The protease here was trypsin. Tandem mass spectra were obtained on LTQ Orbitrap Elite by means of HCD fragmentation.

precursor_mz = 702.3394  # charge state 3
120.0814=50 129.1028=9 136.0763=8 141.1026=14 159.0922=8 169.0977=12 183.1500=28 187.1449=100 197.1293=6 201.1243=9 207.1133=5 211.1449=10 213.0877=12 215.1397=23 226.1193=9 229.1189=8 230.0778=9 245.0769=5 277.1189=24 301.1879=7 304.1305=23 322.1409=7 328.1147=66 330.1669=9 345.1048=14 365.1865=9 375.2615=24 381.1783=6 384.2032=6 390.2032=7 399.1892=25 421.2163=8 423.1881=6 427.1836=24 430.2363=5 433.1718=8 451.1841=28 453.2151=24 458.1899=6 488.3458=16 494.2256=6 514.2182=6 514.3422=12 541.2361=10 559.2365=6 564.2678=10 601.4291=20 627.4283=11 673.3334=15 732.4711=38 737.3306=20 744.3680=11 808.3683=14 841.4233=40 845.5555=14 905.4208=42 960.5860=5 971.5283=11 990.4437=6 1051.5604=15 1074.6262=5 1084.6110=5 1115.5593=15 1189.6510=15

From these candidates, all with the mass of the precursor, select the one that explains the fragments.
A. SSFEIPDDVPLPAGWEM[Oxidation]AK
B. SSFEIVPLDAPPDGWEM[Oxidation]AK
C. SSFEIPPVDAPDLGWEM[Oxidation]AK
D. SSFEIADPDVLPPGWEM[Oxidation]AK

Option A: SSFEIPDDVPLPAGWEM[Oxidation]AK. Looking at matched b and y ions, we get 11 for A, 6 for B, 6 for C and 6 for D.

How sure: confident
Assigned peaks:
F immonium 120.0814
y1-H2O+ 129.1028
W immonium 159.0922
y2-NH3+ 201.1243
PAG internal 226.1193
y3-CH4SO+ 301.1879
b3-H2O+ 304.1305
b3+ 322.1409
PDD internal 328.1147
y3+ 365.1865
FEI internal 390.2032
y8-CH4SO++ 421.2163
a4+ 423.1881
PDDV internal 427.1836
b4-H2O+ 433.1718
b4+ 451.1841
y8++ 453.2151
y4+ 494.2256
b5+ 564.2678
y6-CH4SO+ 673.3334
y6+ 737.3306
y7-CH4SO+ 744.3680
y7+ 808.3683
y8-CH4SO+ 841.4233
y8+ 905.4208
b9+ 990.4437
y10-CH4SO+ 1051.5604
y10+ 1115.5593